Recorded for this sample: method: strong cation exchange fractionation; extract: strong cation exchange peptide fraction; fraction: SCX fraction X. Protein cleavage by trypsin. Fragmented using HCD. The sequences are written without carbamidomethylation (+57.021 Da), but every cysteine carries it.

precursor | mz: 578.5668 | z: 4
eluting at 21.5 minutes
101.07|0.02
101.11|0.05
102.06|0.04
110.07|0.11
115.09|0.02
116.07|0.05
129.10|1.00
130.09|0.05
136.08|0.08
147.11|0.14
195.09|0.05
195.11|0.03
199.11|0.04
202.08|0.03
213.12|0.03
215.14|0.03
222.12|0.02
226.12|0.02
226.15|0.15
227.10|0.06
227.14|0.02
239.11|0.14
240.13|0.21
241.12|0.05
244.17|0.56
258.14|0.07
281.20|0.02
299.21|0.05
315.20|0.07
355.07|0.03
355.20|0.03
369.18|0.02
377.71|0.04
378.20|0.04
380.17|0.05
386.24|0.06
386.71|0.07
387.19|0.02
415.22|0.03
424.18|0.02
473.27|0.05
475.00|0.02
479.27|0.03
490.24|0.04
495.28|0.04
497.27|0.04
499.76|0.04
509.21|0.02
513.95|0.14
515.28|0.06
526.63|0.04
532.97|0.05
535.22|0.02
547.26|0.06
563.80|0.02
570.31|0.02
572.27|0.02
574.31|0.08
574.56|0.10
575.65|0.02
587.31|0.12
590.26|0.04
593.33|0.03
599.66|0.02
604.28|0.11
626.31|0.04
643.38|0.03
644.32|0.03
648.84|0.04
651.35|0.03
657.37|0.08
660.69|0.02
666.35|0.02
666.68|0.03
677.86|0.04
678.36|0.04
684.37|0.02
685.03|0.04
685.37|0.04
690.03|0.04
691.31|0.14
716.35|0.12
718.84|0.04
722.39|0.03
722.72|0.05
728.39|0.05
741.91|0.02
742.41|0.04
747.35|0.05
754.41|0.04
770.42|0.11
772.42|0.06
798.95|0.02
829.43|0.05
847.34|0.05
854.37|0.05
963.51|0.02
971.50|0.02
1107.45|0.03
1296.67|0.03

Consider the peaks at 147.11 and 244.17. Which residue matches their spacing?
With a residue mass of 97.05, proline (P) matches the gap of 97.06.

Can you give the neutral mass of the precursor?
Using (m/z − 1.00728) × 4, the mass is 2310.238 Da.

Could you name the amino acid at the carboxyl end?
K, that is, lysine.

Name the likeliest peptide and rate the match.
- KEKEKEPEKLDKLENSAAPK 99%

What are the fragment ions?
147.11 [y(1)+]; 244.17 [y(2)+]; 315.20 [y(3)+]; 473.27 [y(5)+]; 587.31 [y(6)+]; 716.35 [y(7)+]; 829.43 [y(8)+]; 415.22 [y(8)++]; 479.27 [y(9)++]; 593.33 [y(11)++]; 657.37 [y(12)++]; 770.42 [y(14)++]; 513.95 [y(14)+++]; 599.66 [y(16)+++]; 685.37 [y(18)+++]; 728.39 [y(19)+++]; 258.14 [b(2)+]; 386.24 [b(3)+]; 515.28 [b(4)+]; 643.38 [b(5)+]; 772.42 [b(6)+]; 386.71 [b(6)++]; 499.76 [b(8)++]; 563.80 [b(9)++]; 677.86 [b(11)++]; 741.91 [b(12)++]; 575.65 [b(14)+++]; 963.51 [b(16)++]; 666.35 [b(17)+++]; 690.03 [b(18)+++]; 722.39 [b(19)+++]; 129.10 [y(1)-H2O+]; 130.09 [y(1)-NH3+]; 226.15 [y(2)-H2O+]; 227.14 [y(2)-NH3+]; 240.13 [b(2)-H2O+]; 241.12 [b(2)-NH3+]; 497.27 [b(4)-H2O+]; 754.41 [b(6)-H2O+]; 377.71 [b(6)-H2O++]; 378.20 [b(6)-NH3++]; 101.11 [a(1)+]; 574.31 [precursor-NH3++++]; 199.11 [internal-EP-CO]; 202.08 [internal-NS]; 227.10 [internal-EP]; 355.20 [internal-KEP]; 369.18 [internal-EKE-H2O]; 387.19 [internal-EKE]; 102.06 [imm(E)]; 574.56 [precursor-NH3++++ iso1]; 666.68 [b(17)+++ iso1]; 722.72 [b(19)+++ iso1]
Probable co-eluting peptide: KAVPKEDIYSGGGGGGSR, 3+, precursor 578.96. Ions: 299.21 [b(3)+]; 490.24 [y(6)+]; 547.26 [y(7)+]; 604.28 [y(8)+]; 691.31 [y(9)+]; 854.37 [y(10)+]